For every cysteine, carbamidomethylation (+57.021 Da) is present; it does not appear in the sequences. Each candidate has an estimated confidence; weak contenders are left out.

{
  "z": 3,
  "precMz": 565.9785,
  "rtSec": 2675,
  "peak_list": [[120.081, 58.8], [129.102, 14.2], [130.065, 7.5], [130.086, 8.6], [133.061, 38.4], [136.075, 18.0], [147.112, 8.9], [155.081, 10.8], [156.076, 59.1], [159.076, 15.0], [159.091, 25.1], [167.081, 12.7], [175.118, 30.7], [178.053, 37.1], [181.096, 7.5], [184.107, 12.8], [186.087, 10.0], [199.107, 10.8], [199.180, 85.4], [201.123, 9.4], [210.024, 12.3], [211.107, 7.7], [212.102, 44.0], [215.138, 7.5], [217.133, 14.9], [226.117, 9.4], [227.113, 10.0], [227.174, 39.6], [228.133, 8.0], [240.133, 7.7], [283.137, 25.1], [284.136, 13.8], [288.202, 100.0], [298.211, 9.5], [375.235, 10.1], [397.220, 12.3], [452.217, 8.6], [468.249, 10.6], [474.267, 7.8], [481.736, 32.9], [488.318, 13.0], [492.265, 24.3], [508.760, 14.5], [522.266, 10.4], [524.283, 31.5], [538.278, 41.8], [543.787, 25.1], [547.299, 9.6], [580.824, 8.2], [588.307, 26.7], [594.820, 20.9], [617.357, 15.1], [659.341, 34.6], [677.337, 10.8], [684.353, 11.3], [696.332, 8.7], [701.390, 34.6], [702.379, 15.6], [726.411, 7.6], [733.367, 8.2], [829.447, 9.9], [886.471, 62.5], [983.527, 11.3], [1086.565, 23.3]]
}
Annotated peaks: y1 at 156.076; a2 at 199.180; y2 at 227.113; b2 at 227.174; y3 at 284.136; b3 at 298.211; y4 at 397.220; y5 at 468.249; internal PTSVH at 522.266; y11²⁺ at 543.787; y11 at 1086.565
Top candidate: LIATPNPTSVHPALGAH - 99%
Modifications: none
Share of listed intensity explained: 22%
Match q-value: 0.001
Source protein: RNA-binding protein with multiple splicing 2 (Rbpms2, Q8VC52)
Measured neutral mass: 1694.914 Da

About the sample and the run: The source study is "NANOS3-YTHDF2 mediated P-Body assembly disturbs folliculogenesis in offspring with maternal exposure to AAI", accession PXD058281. Taxon: Mus musculus. Sample conditions: extract: DDX6 immunoprecipitation. The protease used was trypsin. Fragmentation by HCD; spectra measured on Q Exactive HF.